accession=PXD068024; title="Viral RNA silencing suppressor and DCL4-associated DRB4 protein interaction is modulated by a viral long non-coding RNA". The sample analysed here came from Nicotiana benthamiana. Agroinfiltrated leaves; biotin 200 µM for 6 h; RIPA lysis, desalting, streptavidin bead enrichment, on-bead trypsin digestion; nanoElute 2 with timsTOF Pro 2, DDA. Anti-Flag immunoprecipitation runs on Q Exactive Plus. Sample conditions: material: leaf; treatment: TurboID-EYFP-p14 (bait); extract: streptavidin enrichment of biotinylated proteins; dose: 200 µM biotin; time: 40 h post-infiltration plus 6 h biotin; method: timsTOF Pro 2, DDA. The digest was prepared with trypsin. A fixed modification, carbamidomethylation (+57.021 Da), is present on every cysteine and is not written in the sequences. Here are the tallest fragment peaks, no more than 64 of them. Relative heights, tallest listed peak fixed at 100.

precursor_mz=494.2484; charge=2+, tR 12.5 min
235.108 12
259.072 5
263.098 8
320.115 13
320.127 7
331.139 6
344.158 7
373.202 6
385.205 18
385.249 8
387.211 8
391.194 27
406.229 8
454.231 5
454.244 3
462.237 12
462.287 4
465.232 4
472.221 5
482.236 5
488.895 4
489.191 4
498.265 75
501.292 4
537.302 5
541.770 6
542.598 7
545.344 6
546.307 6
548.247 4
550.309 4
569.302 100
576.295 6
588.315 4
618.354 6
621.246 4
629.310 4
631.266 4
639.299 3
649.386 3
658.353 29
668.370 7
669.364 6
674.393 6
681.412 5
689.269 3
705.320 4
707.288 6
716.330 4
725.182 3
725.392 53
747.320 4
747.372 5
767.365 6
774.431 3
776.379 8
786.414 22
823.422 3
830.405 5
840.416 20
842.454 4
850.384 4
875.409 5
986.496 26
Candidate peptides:
- FDGVAPEPR (firm)
PTMs: none | Elemental formula: C44H66N12O14 | Explained intensity: 43% | Bond coverage: 6 of 8 | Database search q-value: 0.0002 | Precursor neutral mass: 986.482 Da
Identified fragments: 498.265 (y4) | 569.302 (y5) | 668.370 (y6) | 725.392 (y7) | 840.416 (y8) | 263.098 (b2) | 320.127 (b3) | 716.330 (b7) | 472.221 (b5-H2O) | 235.108 (a2)